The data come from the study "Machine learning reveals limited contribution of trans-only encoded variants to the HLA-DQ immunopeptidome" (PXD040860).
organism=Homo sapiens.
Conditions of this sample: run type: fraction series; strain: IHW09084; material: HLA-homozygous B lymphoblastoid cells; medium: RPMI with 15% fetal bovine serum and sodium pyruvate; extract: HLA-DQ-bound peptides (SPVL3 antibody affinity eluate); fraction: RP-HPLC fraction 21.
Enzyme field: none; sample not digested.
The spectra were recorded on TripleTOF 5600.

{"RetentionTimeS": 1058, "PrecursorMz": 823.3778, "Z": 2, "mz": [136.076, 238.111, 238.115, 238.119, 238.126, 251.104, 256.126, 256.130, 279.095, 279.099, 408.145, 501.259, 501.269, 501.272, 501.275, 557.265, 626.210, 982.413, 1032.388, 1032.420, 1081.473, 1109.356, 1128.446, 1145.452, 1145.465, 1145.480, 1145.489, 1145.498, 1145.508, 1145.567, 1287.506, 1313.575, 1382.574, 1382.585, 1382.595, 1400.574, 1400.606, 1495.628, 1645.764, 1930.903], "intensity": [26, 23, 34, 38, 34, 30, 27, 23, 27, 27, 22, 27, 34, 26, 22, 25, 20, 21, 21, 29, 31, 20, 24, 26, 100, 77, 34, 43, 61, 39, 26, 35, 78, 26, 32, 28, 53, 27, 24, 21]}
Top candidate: YDEM[Oxidation]AKYDLPASIN
How sure: 99%
Other possibilities: -
Monoisotopic mass: 1644.7341 Da; Error: +4.2 ppm; Intensity explained: 35%; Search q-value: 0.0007
What each peak is:
136.076	imm(Y)
238.119	int(PAS-H2O)
251.104	a(2)
256.130	int(PAS)
279.099	b(2)
408.145	b(3)
501.269	y(5)
626.210	b(5)
1032.388	b(8)
1128.446	b(9)-NH3
1145.480	b(9)
1313.575	b(11)
1382.595	b(12)-H2O
1400.606	b(12)